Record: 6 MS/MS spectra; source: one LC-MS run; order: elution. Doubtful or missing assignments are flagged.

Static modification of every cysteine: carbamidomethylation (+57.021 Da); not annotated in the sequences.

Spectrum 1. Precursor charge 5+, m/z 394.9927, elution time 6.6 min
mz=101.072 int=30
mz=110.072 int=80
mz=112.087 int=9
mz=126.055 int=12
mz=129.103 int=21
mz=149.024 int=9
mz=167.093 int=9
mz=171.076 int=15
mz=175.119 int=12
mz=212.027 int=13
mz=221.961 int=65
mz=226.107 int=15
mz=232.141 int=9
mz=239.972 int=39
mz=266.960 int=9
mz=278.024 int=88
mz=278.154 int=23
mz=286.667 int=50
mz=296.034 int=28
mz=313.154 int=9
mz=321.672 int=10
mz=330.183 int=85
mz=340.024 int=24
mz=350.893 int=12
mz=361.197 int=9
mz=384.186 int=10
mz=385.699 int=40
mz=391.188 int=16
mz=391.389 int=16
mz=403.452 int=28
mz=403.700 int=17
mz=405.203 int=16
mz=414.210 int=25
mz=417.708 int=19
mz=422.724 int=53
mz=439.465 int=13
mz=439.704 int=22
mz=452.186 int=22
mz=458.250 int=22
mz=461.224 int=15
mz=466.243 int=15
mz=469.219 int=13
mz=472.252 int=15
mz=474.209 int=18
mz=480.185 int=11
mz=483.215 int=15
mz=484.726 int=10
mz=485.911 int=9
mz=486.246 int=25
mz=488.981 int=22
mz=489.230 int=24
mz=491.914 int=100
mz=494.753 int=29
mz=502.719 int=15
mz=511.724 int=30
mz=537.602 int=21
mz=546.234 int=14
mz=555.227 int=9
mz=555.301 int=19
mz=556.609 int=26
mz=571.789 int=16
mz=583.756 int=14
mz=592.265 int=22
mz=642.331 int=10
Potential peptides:
* QSSGHGRQGSGSGQSPSRGR with an M+1 precursor (near certain, 99%)
Calculated monoisotopic mass: 1968.9223 Da
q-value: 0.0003
Protein's organism: Homo sapiens
Residues the ladder does not order: Q1-S3, G6-S10, P16-R18
Matched peaks: a1 = 101.072, immonium H = 110.072, immonium R-NH3 = 112.087, y1 = 175.119, y2 = 232.141, y5-NH3++ = 278.154, y5++ = 286.667, QSP internal = 313.154, y6-NH3++ = 321.672, y6++ = 330.183, y7-NH3++ = 385.699, precursor-H2O^5 = 391.188, precursor-NH3^5 = 391.389, y8-NH3++ = 414.210, y8++ = 422.724, b9-NH3++ = 439.704, y4-NH3 = 458.250, y9++ = 466.243, b5-NH3 = 480.185, b10-NH3++ = 483.215, y15+++ = 491.914, y10++ = 494.753, b11-NH3++ = 511.724, y16+++ = 537.602, y5-NH3 = 555.301, y17+++ = 556.609, b13-NH3++ = 583.756, b13++ = 592.265, y6-NH3 = 642.331

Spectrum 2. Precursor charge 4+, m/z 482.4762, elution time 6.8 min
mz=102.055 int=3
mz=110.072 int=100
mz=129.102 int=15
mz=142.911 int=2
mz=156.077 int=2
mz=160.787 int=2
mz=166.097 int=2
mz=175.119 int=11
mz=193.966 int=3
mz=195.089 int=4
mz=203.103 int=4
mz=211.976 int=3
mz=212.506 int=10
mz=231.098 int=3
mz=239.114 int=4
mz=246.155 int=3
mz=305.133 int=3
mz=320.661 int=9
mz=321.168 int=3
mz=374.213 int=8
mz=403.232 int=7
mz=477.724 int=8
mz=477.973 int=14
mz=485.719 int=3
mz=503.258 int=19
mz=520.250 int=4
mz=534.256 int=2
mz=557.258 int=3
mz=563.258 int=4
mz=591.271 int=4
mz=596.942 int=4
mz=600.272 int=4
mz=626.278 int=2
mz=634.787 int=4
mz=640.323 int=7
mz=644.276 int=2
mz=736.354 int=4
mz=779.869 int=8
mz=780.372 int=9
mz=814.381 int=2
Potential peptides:
* HTESSSRGQAASSHEQAR with an M+1 precursor (near certain, 99%)
Calculated monoisotopic mass: 1924.8736 Da
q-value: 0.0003
Protein's organism: Homo sapiens
Residues the ladder does not order: S5-Q9
Matched peaks: immonium E = 102.055, immonium H = 110.072, y1 = 175.119, TE-CO internal = 203.103, TE internal = 231.098, b2 = 239.114, y2 = 246.155, y5++ = 320.661, y3 = 374.213, precursor-H2O++++ = 477.724, precursor-NH3++++ = 477.973, b9++ = 485.719, y4 = 503.258, y15+++ = 520.250, y16+++ = 563.258, b12-H2O++ = 591.271, y17+++ = 596.942, b12++ = 600.272, b13-H2O++ = 634.787, y5 = 640.323, y14++ = 736.354, y15++ = 779.869, y15++ M+1 = 780.372, y7 = 814.381

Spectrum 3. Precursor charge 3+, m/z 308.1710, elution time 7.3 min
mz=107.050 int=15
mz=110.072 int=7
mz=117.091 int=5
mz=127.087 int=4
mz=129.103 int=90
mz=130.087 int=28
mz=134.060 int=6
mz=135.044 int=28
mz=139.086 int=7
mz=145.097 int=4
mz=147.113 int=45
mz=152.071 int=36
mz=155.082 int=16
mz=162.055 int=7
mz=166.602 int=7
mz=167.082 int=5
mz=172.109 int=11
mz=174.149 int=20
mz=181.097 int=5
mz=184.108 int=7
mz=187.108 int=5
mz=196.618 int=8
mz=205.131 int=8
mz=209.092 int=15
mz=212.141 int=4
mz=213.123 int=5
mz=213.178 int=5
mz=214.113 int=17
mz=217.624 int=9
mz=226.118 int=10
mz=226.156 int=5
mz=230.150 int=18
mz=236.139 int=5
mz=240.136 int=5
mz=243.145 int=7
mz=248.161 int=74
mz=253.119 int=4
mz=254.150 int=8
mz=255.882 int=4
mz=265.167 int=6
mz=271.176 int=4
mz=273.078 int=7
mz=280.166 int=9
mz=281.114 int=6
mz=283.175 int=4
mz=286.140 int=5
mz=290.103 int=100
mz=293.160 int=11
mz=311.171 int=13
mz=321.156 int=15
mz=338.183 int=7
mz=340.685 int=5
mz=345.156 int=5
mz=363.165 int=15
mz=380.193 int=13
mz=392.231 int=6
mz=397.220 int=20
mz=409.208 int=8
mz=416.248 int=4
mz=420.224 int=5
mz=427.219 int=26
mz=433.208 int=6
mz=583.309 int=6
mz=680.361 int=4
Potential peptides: no peptide assigned

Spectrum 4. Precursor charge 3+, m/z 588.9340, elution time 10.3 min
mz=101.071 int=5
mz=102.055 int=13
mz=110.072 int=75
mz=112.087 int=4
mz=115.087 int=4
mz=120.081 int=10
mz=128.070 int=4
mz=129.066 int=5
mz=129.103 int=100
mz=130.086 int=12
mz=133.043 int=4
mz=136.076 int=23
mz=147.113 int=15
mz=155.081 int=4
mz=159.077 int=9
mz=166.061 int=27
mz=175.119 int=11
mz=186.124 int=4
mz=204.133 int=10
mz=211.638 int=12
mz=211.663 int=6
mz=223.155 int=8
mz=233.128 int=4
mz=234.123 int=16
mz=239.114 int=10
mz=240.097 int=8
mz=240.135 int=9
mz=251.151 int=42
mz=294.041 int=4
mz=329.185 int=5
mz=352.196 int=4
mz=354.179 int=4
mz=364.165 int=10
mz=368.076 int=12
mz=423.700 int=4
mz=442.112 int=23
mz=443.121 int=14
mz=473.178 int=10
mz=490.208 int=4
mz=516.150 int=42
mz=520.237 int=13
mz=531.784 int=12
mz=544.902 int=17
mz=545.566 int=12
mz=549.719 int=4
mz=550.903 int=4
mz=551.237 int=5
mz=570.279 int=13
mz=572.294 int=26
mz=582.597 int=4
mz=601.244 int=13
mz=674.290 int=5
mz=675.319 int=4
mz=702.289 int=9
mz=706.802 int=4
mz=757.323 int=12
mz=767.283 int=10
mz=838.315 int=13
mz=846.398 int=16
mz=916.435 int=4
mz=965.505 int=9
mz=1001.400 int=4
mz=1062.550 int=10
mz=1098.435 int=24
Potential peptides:
* IHTGEKPYACNECGK with an M+1 precursor (near certain, 99%)
Calculated monoisotopic mass: 1762.7767 Da
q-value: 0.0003
Residues the ladder does not order: G4-K6, P7-Y8, C10-E12
Matched peaks: immonium E = 102.055, immonium H = 110.072, y1-H2O = 129.103, y1-NH3 = 130.086, immonium C(cam) = 133.043, immonium Y = 136.076, y1 = 147.113, y2-H2O = 186.124, y2 = 204.133, a2 = 223.155, b2 = 251.151, b3 = 352.196, y3 = 364.165, y9++ = 549.719, y14+++ = 550.903, y14+++ M+1 = 551.237, precursor-H2O+++ = 582.597, y12++ = 706.802, y13++ = 757.323, y6 = 767.283, y7 = 838.315, y9 = 1098.435

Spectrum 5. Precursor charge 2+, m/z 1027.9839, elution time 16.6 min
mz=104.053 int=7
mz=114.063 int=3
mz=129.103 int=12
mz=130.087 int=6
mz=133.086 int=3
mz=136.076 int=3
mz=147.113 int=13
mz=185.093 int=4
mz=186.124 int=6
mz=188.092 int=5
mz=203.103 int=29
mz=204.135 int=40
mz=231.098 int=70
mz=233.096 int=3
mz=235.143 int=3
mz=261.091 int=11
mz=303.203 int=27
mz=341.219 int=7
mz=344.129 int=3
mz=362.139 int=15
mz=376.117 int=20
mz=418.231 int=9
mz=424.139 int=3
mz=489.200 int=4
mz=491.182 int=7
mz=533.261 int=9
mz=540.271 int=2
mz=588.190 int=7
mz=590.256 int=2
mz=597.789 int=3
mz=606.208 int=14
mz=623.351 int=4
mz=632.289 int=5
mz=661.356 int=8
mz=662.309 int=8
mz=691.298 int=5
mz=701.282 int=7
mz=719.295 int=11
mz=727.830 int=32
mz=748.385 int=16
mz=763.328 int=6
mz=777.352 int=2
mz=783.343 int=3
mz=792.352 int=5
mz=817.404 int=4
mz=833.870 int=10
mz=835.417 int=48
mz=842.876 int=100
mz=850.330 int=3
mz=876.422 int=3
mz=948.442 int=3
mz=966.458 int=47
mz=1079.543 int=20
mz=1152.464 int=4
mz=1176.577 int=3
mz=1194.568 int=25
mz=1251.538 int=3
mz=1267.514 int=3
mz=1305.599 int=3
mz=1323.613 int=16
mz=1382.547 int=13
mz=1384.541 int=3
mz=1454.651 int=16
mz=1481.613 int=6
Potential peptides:
* QLRADM[Oxidation]EDLMSSKDDVGK with an M+1 precursor (near certain, 98%)
Calculated monoisotopic mass: 2052.9456 Da
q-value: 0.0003
Residues the ladder does not order: Q1-M6
Matched peaks: immonium M = 104.053, y1-H2O = 129.103, y1-NH3 = 130.087, y1 = 147.113, y2-H2O = 186.124, y2 = 204.135, y3 = 303.203, y4 = 418.231, EDLM internal = 489.200, y5 = 533.261, y10++ = 540.271, y11++ = 597.789, y6 = 661.356, y12++ = 662.309, y7 = 748.385, y8-H2O = 817.404, y8 = 835.417, y9-H2O = 948.442, y9 = 966.458, y10 = 1079.543, y11 = 1194.568, y12-H2O = 1305.599, y12 = 1323.613

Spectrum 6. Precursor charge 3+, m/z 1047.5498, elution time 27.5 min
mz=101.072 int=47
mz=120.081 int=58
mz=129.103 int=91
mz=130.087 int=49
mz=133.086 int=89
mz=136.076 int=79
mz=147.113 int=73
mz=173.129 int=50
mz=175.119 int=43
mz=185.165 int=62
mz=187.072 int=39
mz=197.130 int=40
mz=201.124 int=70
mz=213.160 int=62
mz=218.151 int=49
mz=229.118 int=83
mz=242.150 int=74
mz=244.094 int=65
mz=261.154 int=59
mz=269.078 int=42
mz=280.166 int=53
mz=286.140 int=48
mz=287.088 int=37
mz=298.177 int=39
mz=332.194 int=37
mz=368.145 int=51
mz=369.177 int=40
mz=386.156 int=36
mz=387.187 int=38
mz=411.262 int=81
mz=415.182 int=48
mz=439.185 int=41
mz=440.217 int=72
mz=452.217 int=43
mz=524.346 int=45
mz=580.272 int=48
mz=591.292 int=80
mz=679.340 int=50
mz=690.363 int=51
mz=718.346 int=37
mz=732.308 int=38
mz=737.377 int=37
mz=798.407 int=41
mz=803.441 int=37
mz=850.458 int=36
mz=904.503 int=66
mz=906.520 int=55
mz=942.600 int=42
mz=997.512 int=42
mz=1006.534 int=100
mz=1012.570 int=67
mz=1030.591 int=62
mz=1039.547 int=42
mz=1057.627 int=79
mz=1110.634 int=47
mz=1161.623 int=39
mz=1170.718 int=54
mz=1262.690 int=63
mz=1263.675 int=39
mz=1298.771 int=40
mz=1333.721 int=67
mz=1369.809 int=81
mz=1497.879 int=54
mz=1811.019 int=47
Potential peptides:
* LDGETTDLQDQIAELQAQIDELKLQLAK with an M+1 precursor (likely, 75%)
* LDGETTDLQDQ[Deamidated]IAELQAQIDELKLQLAK (long shot, 5%)
* LDGETTDLQ[Deamidated]DQIAELQAQIDELKLQLAK (long shot, 5%)
Protein's organism: Homo sapiens
Matched peaks, taking the likeliest candidate: immonium Q = 101.072, y1-H2O = 129.103, y1-NH3 = 130.087, y1 = 147.113, a2 = 201.124, y2 = 218.151, b2 = 229.118, b3 = 286.140, a4 = 387.187, b4 = 415.182, b7 = 732.308, y8 = 942.600, y9 = 1057.627, y10 = 1170.718, y11 = 1298.771, y12 = 1369.809, y13 = 1497.879, y16 = 1811.019

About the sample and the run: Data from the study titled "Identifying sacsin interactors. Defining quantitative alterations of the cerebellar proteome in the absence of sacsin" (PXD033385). The study covers Homo sapiens and Mus musculus. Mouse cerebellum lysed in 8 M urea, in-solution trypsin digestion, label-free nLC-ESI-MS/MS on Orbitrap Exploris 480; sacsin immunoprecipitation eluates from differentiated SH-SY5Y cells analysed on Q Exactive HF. Proteins were digested with trypsin. Ion dissociation was performed by HCD.